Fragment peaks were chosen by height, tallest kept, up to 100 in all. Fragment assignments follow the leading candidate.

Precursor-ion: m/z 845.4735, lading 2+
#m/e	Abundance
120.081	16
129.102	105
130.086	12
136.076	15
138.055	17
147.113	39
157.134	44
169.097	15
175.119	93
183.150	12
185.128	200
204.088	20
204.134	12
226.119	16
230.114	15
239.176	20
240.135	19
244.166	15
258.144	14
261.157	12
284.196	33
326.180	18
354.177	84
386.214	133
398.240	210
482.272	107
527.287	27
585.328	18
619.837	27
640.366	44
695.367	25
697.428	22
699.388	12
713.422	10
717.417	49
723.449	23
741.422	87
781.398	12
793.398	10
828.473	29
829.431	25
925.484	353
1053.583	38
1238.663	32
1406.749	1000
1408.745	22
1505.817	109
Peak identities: 157.134 (a2), 169.097 (internal-PA), 175.119 (y1), 185.128 (b2), 226.119 (internal-PAG), 284.196 (b3), 354.177 (internal-PAGQ), 386.214 (y3), 482.272 (internal-PAGQK), 619.837 (y11(2+)), 695.367 (y13-NH3(2+)), 699.388 (y6), 925.484 (y8), 1053.583 (y9), 1238.663 (y11), 1406.749 (y13), 1505.817 (y14)
Candidate: LAVPAGQKPENAKPNR, probability 99%
Molecular formula: C73H124N24O22; Share of listed intensity explained: 71%; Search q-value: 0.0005; From protein: Solute carrier family 38 member 10 (Slc38a10, Q5I012); Organism: Mus musculus

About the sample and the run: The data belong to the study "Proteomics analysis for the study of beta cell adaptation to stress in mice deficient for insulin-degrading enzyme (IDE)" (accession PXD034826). The biological source of the sample is Mus musculus. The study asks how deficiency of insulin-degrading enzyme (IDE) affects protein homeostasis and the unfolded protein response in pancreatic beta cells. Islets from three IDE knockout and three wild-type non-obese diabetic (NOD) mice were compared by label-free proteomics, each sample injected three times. Sample conditions: strain: NOD; material: pancreatic islets. Protease for the digest: trypsin. Instrument | timsTOF. Where isotope peaks gave a fragment's charge, it was converted to its singly charged m/z.